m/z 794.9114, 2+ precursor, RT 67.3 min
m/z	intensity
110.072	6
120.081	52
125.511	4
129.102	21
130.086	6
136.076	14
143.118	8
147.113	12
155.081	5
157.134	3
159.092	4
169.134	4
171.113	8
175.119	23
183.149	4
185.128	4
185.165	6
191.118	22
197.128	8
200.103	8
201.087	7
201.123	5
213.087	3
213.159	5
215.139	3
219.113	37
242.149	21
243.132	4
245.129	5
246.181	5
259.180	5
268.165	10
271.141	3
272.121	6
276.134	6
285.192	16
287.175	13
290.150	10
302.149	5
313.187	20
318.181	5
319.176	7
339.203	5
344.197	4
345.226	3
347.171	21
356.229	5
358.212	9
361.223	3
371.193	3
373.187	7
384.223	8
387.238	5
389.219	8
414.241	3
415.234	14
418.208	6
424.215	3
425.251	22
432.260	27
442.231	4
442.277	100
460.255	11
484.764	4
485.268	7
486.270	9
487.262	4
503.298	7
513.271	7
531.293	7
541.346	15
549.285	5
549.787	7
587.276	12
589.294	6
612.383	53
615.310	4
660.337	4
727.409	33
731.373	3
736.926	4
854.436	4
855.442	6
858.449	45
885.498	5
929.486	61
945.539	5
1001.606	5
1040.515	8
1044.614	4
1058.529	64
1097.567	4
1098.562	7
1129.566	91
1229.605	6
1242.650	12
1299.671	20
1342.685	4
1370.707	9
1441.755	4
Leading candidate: FAAGLAEAMDAVPGIR, very high, 99%
Mods: none; Bonds covered: 14 of 15; Source protein: Xylose isomerase (Moth_2026, Q2RGW7); Location: 170-185; Observed mass: 1587.808 Da; Order taken from the database: G14-I15
Ions assigned:
mz,ion
442.28,y(4)
1129.57,y(11)
1058.53,y(10)
929.49,y(9)
612.38,y(6)
120.08,immonium F
858.45,y(8)
219.11,b(2)
727.41,y(7)
432.26,a(5)
175.12,y(1)
191.12,a(2)
425.25,y(4)-NH3
347.17,b(4)
242.15,int. AGL
313.19,int. AAGL
1299.67,y(13)
541.35,y(5)
1242.65,y(12)
460.26,b(5)
290.15,b(3)
268.17,int. AVP
1370.71,y(14)
197.13,int. VP
143.12,int. GL-CO
171.11,int. GL
200.10,int. AAG
1040.52,y(10)-H2O
201.09,int. AE
503.30,a(6)
319.18,a(4)
531.29,b(6)
155.08,int. PG
185.13,int. LA
169.13,int. VP-CO
660.34,b(7)
1441.76,y(15)
731.37,b(8)
345.23,y(3)
157.13,int. LA-CO
371.19,int. GLAE

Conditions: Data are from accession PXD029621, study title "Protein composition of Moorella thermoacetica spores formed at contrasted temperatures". Taxonomy: Moorella thermoacetica ATCC 39073. Protease: trypsin. Acquisition: HCD on Exactive Plus.